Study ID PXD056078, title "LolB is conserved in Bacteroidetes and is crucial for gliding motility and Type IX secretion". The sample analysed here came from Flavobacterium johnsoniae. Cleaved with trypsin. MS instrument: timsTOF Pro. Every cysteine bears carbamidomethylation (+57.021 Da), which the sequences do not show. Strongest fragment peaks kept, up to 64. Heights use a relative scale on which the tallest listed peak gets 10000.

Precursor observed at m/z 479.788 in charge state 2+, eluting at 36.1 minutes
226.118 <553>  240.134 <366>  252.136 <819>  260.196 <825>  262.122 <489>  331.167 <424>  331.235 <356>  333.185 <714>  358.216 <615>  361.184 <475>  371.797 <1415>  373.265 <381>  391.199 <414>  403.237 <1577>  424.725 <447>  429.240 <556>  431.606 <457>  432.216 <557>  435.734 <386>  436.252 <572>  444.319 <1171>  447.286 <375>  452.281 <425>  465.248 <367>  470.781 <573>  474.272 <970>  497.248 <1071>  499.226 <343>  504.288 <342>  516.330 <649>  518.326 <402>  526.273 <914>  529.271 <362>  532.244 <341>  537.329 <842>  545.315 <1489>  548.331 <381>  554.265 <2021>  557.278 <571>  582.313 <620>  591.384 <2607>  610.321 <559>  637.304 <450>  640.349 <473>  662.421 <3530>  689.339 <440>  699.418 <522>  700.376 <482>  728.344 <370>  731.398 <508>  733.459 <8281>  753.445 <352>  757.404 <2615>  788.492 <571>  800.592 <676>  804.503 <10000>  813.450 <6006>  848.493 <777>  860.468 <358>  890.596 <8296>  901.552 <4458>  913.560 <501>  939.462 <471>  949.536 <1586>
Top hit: GPAAAFIAIK, probability 99%
Modified residues: none
Chemical formula: C46H75N11O11
Calculated monoisotopic mass: 957.5648 Da
Share of listed intensity explained: 42%
Cleavages seen: 8 of 9
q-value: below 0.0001
From protein: Potassium-transporting ATPase potassium-binding subunit (kdpA, A5FIF9)
Position in protein: 219-228
Organism: Flavobacterium johnsoniae
Observed mass: 957.561 Da
Order not shown by the fragments: I9-K10
Labelled peaks: {"b3": 226.118, "internal PAA": 240.134, "y2": 260.196, "y3": 331.235, "internal AAAF": 361.184, "y4": 444.319, "prec-H2O²⁺": 470.781, "b6-H2O": 497.248, "y5": 591.384, "y6": 662.421, "y7": 733.459, "y8": 804.503, "y9": 901.552}